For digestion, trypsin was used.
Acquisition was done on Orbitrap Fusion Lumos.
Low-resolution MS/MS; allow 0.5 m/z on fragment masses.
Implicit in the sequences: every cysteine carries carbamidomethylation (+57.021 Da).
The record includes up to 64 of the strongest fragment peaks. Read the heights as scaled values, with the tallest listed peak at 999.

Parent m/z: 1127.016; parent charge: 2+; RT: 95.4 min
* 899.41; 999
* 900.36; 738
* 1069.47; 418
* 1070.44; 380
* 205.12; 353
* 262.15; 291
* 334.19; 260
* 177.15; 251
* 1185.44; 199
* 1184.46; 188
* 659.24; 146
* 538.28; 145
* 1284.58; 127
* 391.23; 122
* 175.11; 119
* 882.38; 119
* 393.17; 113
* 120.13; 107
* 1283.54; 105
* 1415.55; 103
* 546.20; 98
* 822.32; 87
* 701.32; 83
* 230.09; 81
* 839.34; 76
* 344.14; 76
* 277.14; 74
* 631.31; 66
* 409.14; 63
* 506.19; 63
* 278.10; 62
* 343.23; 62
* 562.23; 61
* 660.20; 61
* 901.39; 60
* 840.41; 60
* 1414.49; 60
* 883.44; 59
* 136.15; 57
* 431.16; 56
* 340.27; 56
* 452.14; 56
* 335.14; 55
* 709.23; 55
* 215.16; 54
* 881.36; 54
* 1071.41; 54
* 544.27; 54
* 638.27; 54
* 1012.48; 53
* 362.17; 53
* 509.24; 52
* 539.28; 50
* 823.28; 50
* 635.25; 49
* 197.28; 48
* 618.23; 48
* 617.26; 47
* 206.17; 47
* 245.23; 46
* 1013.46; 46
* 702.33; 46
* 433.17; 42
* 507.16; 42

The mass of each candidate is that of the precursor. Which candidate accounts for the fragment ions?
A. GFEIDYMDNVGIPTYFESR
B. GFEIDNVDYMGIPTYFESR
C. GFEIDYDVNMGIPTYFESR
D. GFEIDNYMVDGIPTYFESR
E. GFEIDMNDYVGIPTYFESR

Answer: D, GFEIDNYMVDGIPTYFESR.

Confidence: 99%
Peaks accounted for: 899.41: y7; 900.36: y7 M+1; 1069.47: y9 or b9; 205.12: b2; 262.15: y2; 334.19: b3; 177.15: a2; 1184.46: b10 or y10; 659.24: b6-NH3; 538.28: y4; 391.23: y3; 175.11: y1; 882.38: y7-NH3; 120.13: imm F; 1283.54: y11; 822.32: b7-NH3; 701.32: y5; 839.34: b7; 562.23: b5; 660.20: b6-NH3 M+1; 883.44: y7-NH3 M+1; 136.15: imm Y; 881.36: y7-H2O; 544.27: b5-H2O; 1012.48: y8; 539.28: y4 M+1; 823.28: b7-NH3 M+1; 702.33: y5 M+1